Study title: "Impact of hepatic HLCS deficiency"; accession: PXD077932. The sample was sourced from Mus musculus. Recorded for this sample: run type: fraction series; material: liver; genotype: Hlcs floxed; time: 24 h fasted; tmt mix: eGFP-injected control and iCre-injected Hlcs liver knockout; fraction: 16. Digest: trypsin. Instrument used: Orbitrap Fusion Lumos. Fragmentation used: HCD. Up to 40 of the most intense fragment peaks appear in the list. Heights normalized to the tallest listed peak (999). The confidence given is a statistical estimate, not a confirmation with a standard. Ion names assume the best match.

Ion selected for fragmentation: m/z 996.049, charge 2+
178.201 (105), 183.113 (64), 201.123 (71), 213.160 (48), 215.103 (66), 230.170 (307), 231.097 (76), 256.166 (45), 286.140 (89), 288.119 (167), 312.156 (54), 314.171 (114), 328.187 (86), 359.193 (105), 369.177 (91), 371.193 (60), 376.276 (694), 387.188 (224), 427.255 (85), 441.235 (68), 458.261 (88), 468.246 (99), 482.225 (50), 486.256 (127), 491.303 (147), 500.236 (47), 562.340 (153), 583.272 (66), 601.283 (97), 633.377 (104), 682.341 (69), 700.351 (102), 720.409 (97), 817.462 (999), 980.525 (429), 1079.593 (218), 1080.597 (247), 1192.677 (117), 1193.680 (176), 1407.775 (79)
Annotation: y1 at 376.276 | y2 at 491.303 | y3 at 562.340 | y4 at 633.377 | y5 at 720.409 | y6 at 817.462 | y7 at 980.525 | y8 at 1079.593 | y9 at 1192.677 | b2 at 201.123 | b4 at 387.188 | b5 at 486.256 | b7 at 700.351 | b2-H2O at 183.113 | b3-H2O at 312.156 | b4-H2O at 369.177 | b5-H2O at 468.246 | b7-H2O at 682.341 | a4 at 359.193 | a5 at 458.261 | internal-VI at 213.160 | internal-VD at 215.103 | internal-TE at 231.097 | internal-GVV at 256.166 | internal-EGV at 286.140 | internal-TEG at 288.119 | internal-VVD at 314.171 | internal-DVI at 328.187 | internal-GVVD at 371.193 | internal-VDVI at 427.255 | intact tag at 230.170 | y8 isotope at 1080.597
Call: VTEGVVDVIVYPSAADK[TMT6plex]
ID confidence: very high
Next best: none close
Intensity explained: 89%; Protein match: APOBEC1 complementation factor (A1cf, Q5YD48); Position in protein: 159-175; Organism: Mus musculus; Residues whose order the peaks leave open: V1-T2, E3-G4, V6-D7